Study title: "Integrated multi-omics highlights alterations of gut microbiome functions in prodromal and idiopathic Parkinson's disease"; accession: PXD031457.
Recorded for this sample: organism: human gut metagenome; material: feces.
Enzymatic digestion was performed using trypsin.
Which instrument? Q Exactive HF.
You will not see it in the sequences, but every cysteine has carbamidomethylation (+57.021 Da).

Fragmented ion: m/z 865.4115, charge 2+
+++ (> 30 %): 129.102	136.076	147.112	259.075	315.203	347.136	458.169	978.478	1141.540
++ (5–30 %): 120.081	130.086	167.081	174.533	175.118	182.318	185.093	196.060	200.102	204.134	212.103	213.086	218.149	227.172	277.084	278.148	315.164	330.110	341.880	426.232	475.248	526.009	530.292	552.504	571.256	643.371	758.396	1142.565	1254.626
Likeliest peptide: EM(ox)AQLYGYDISQPAK [99%]
Intensity explained: 76%; Precursor neutral mass: 1728.808 Da
Ions assigned: 129.102 y1-H2O; 130.086 y1-NH3; 136.076 Imm-Y; 147.112 y1; 200.102 int. AQ; 213.086 b2-CH4SO; 218.149 y2; 259.075 b2-H2O; 277.084 b2; 315.203 y3; 330.110 b3-H2O; 347.136 int. M(ox)AQ; 426.232 y4-NH3; 458.169 b4-H2O; 530.292 y5; 571.256 b5-H2O; 643.371 y6; 758.396 y7; 978.478 y9; 1141.540 y10; 1254.626 y11